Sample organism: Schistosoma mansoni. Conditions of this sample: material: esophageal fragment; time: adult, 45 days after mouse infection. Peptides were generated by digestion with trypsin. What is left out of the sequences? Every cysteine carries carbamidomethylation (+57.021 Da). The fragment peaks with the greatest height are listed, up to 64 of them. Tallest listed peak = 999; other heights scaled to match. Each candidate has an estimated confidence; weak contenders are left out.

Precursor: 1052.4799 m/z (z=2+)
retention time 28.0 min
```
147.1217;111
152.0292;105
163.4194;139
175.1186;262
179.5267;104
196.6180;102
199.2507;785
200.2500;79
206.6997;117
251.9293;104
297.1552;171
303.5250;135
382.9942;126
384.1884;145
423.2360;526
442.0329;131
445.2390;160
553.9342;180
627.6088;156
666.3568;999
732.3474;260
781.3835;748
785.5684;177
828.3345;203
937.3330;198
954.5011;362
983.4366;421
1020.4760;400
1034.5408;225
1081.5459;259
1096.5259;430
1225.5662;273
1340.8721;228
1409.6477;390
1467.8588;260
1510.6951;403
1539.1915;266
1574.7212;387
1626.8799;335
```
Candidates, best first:
- KGESQTTM[Oxidation]ELSDDKDFTR	99%
Precursor mass error: +1.2 ppm
Intensity explained: 50%
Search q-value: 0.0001
Protein match: T-complex protein 1 subunit gamma (A0A3Q0KEY1)
Observed mass: 2102.945 Da
Residues whose order the peaks leave open: K1-T7, S11-D12, K14-D15, F16-T17
Peaks accounted for:
| m/z | ion |
|---|---|
| 175.1186 | y1 |
| 297.1552 | b3-H2O |
| 384.1884 | b4-H2O |
| 423.2360 | y3 |
| 666.3568 | y5 |
| 732.3474 | b7 |
| 781.3835 | y6 |
| 983.4366 | y8 |
| 1020.4760 | precursor-CH4SO 2+ |
| 1096.5259 | y9 |
| 1225.5662 | y10 |
| 1409.6477 | y12-CH4SO |
| 1510.6951 | y13-CH4SO |